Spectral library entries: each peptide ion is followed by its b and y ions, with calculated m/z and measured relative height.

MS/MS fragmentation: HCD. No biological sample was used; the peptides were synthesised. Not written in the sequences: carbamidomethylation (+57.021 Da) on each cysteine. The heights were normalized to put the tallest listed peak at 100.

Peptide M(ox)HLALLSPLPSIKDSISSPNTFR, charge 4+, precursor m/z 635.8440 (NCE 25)
175.119; 2 "y1"
317.669; 17 "y5++"
348.199; 2 "b6++"
361.185; 3 "y6++"
391.715; 8 "b7++"
398.186; 2 "b3"
440.241; 13 "b8++"
469.223; 3 "b4"
496.784; 4 "b9++"
516.939; 17 "y14+++"
582.307; 10 "b5"
586.984; 10 "y16+++"
615.995; 4 "y17+++"
634.331; 17 "y5"
695.391; 15 "b6"
721.363; 5 "y6"
726.378; 3 "y13++"
774.904; 100 "y14++"
782.423; 20 "b7"
808.395; 10 "y7"
810.445; 4 "b15++"
831.446; 2 "y15++"
879.973; 19 "y16++"
923.489; 4 "y17++"
992.560; 7 "b9"
1123.538; 2 "y10"

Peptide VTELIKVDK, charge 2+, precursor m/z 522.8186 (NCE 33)
147.113; 27 "y1"
201.123; 66 "b2"
262.140; 30 "y2"
301.697; 1 "y5++"
330.166; 20 "b3"
358.239; 11 "y6++"
361.208; 41 "y3"
422.761; 20 "y7++"
443.250; 17 "b4"
473.284; 98 "y8++"
489.303; 72 "y4"
556.334; 3 "b5"
602.387; 71 "y5"
684.429; 18 "b6"
715.471; 83 "y6"
783.497; 4 "b7"
844.514; 100 "y7"
898.524; 6 "b8"
945.562; 68 "y8"

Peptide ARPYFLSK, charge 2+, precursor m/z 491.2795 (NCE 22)
147.113; 61 "y1"
228.146; 36 "b2"
234.145; 100 "y2"
318.169; 4 "b5++"
347.229; 13 "y3"
374.711; 13 "b6++"
377.710; 5 "y6++"
418.227; 16 "b7++"
455.761; 2 "y7++"
488.262; 12 "b4"
635.330; 26 "b5"
748.414; 68 "b6"
754.413; 31 "y6"
835.446; 48 "b7"

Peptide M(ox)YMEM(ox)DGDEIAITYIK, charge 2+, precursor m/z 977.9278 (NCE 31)
147.113; 24 "y1"
260.197; 37 "y2"
311.106; 100 "b2"
423.260; 39 "y3"
442.146; 78 "b3"
524.308; 81 "y4"
571.189; 11 "b4"
637.392; 32 "y5"
708.429; 58 "y6"
821.513; 11 "y7"
950.556; 13 "y8"
1065.583; 12 "y9"
1122.604; 47 "y10"
1237.631; 25 "y11"
1384.667; 11 "y12"
1513.709; 9 "y13"

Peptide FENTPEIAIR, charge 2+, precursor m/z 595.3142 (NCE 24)
175.119; 5 "y1"
277.118; 46 "b2"
288.203; 2 "y2"
349.713; 8 "y6++"
359.240; 8 "y3"
391.161; 14 "b3"
400.237; 1 "y7++"
457.259; 2 "y8++"
472.324; 4 "y4"
492.209; 24 "b4"
521.780; 2 "y9++"
589.262; 1 "b5"
601.367; 3 "y5"
698.420; 100 "y6"
718.304; 1 "b6"
799.467; 18 "y7"
831.388; 1 "b7"
902.425; 1 "b8"
913.510; 54 "y8"
1015.509; 1 "b9"
1042.553; 4 "y9"

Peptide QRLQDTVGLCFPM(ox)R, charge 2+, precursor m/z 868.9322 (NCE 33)
175.119; 26 "y1"
285.167; 13 "b2"
419.207; 6 "y3"
506.283; 6 "b9++"
641.337; 100 "b5"
742.384; 7 "b6"
841.453; 9 "b7"
896.412; 7 "y7"
1011.558; 8 "b9"
1096.528; 21 "y9"
1318.657; 24 "b11"

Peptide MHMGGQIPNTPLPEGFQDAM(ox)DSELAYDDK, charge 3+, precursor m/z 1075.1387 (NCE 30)
147.113; 5 "y1"
262.140; 23 "y2"
269.107; 16 "b2"
377.167; 20 "y3"
400.147; 7 "b3"
534.242; 5 "b10++"
540.230; 24 "y4"
611.267; 27 "y5"
642.249; 38 "b6"
724.351; 9 "y6"
755.333; 100 "b7"
940.426; 14 "y8"
966.428; 7 "b9"
973.902; 17 "y17++"
1055.453; 6 "y9"
1067.476; 19 "b10"
1273.525; 5 "y11"
1277.613; 17 "b12"
1388.552; 6 "y12"

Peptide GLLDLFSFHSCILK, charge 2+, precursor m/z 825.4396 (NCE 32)
147.113; 53 "y1"
171.113; 57 "b2"
260.197; 37 "y2"
284.197; 46 "b3"
373.281; 9 "y3"
399.224; 91 "b4"
496.255; 8 "y8++"
512.308; 20 "b5"
533.312; 20 "y4"
569.789; 19 "y9++"
620.344; 37 "y5"
626.331; 38 "y10++"
683.845; 30 "y11++"
740.387; 39 "y12++"
752.387; 7 "b13++"
757.403; 45 "y6"
796.929; 8 "y13++"
904.471; 37 "y7"
991.503; 100 "y8"
1030.536; 14 "b9"
1138.571; 93 "y9"
1251.655; 31 "y10"
1277.598; 10 "b11"
1366.682; 39 "y11"
1390.682; 17 "b12"
1503.766; 10 "b13"

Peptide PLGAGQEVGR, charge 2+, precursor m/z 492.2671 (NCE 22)
175.119; 5 "y1"
211.144; 60 "b2"
232.140; 7 "y2"
268.166; 12 "b3"
331.209; 7 "y3"
339.203; 18 "b4"
387.199; 2 "y8++"
396.224; 4 "b5"
443.741; 18 "y9++"
460.251; 11 "y4"
524.283; 6 "b6"
588.310; 9 "y5"
645.331; 25 "y6"
716.369; 7 "y7"
752.394; 3 "b8"
773.390; 100 "y8"
886.474; 17 "y9"

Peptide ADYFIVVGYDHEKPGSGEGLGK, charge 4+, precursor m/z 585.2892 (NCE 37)
147.113; 15 "y1"
187.071; 14 "b2"
204.134; 56 "y2"
317.218; 13 "y3"
350.135; 44 "b3"
374.240; 39 "y4"
399.207; 3 "y12+++"
401.209; 11 "y9++"
437.549; 2 "y13+++"
465.256; 2 "y10++"
491.904; 1 "y14+++"
497.203; 10 "b4"
503.282; 6 "y5"
510.911; 6 "y15+++"
529.777; 1 "y11++"
543.934; 7 "y16+++"
560.304; 12 "y6"
598.307; 42 "y12++"
610.287; 3 "b5"
647.336; 10 "y7"
655.820; 15 "y13++"
704.357; 13 "y8"
709.356; 2 "b6"
737.352; 9 "y14++"
765.863; 64 "y15++"
801.410; 100 "y9"
815.397; 68 "y16++"
864.931; 32 "y17++"
865.445; 28 "b8"
929.505; 25 "y10"
1058.548; 13 "y11"
1076.539; 2 "y20++"
1195.607; 9 "y12"
1310.634; 4 "y13"
1530.718; 3 "y15"
1629.787; 1 "y16"

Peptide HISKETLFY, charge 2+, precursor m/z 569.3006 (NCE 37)
182.081; 45 "y1"
251.150; 100 "b2"
298.164; 3 "b5++"
329.150; 49 "y2"
338.182; 13 "b3"
348.687; 13 "b6++"
405.229; 7 "b7++"
466.277; 14 "b4"
595.320; 19 "b5"
696.367; 21 "b6"
809.452; 15 "b7"
887.451; 4 "y7"

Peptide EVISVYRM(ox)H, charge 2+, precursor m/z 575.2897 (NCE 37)
156.077; 60 "y1"
229.118; 100 "b2"
303.112; 6 "y2"
311.642; 6 "y4++"
342.202; 6 "b3"
361.176; 8 "y5++"
404.692; 21 "y6++"
429.234; 11 "b4"
459.213; 14 "y3"
461.234; 10 "y7++"
510.768; 2 "y8++"
622.277; 51 "y4"
721.345; 24 "y5"
808.377; 100 "y6"
847.467; 8 "b7"
921.461; 30 "y7"

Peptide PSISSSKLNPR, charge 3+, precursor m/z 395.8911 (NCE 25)
175.119; 4 "y1"
185.092; 18 "b2"
250.153; 1 "y4++"
272.172; 12 "y2"
298.176; 3 "b3"
314.200; 4 "y5++"
344.187; 1 "b7++"
357.716; 4 "y6++"
385.208; 3 "b4"
386.215; 19 "y3"
400.729; 2 "b8++"
401.233; 12 "y7++"
444.749; 55 "y8++"
472.240; 1 "b5"
499.299; 27 "y4"
501.291; 43 "y9++"
506.277; 1 "b10++"
544.807; 100 "y10++"
559.272; 1 "b6"
627.394; 4 "y5"
687.367; 2 "b7"
714.426; 4 "y6"
801.458; 4 "y7"
888.490; 13 "y8"

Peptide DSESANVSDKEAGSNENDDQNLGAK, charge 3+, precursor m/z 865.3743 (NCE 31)
147.113; 30 "y1"
203.066; 42 "b2"
218.150; 20 "y2"
275.171; 100 "y3"
332.109; 28 "b3"
388.255; 40 "y4"
419.141; 18 "b4"
490.178; 13 "b5"
502.298; 32 "y5"
604.221; 13 "b6"
630.357; 41 "y6"
703.289; 35 "b7"
716.819; 3 "y14++"
745.384; 46 "y7"
781.340; 3 "y15++"
790.321; 5 "b8"
810.835; 4 "b16++"
845.387; 17 "y16++"
860.411; 50 "y8"
902.901; 8 "y17++"
946.417; 45 "y18++"
974.454; 69 "y9"
995.951; 19 "y19++"
1033.443; 6 "b10"
1052.973; 23 "y20++"
1088.491; 18 "y21++"
1103.496; 28 "y10"
1132.007; 23 "y22++"
1162.486; 12 "b11"
1196.528; 5 "y23++"
1217.539; 21 "y11"
1233.523; 10 "b12"
1290.544; 4 "b13"
1304.571; 12 "y12"
1361.593; 33 "y13"
1432.630; 18 "y14"
1561.672; 10 "y15"
1891.826; 3 "y18"